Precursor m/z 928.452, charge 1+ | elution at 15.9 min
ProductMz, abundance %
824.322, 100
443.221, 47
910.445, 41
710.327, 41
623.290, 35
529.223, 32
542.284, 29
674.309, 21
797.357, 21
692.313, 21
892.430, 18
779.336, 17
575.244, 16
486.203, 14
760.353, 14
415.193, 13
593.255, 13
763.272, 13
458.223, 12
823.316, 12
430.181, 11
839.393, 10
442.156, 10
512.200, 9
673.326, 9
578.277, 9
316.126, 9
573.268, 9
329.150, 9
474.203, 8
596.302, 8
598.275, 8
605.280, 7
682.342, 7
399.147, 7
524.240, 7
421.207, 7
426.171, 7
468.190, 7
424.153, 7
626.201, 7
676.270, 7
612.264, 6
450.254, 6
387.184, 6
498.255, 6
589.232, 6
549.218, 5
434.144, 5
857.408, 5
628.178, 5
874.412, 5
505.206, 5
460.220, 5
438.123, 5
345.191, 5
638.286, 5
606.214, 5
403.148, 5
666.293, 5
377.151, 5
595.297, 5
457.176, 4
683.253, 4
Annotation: 443.221 is y4 | 542.284 is y5 | 673.326 is y6 | 760.353 is y7 | 857.408 is y8 | 623.290 is b6 | 710.327 is b7 | 797.357 is b8 | 839.393 is y8-H2O | 605.280 is b6-H2O | 692.313 is b7-H2O | 779.336 is b8-H2O | 595.297 is a6 | 910.445 is precursor-H2O | 316.126 is int PSM | 415.193 is int PSMV
Call: APSMVHSSL [very high]
Modified residues: none
Formula: C39H65N11O13S
Calculated monoisotopic mass: 927.4484 Da
Share of listed intensity explained: 39%
Bond coverage: 8 of 8
Protein match: Nuclear factor interleukin-3-regulated protein (NFIL3, Q16649)
Residues: 370-378
Protein's organism: Homo sapiens
Precursor neutral mass: 927.445 Da
Order taken from the database: none

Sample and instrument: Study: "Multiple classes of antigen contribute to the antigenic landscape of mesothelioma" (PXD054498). Species of origin: Homo sapiens. Recorded for this sample: material: pleural effusion cells; clinical group: epithelioid malignant pleural mesothelioma; extract: HLA class I peptides (W6/32 immunoprecipitation). Peptides analyzed as is, no protease digest. Analysis was carried out on Bruker Daltonics timsTOF series.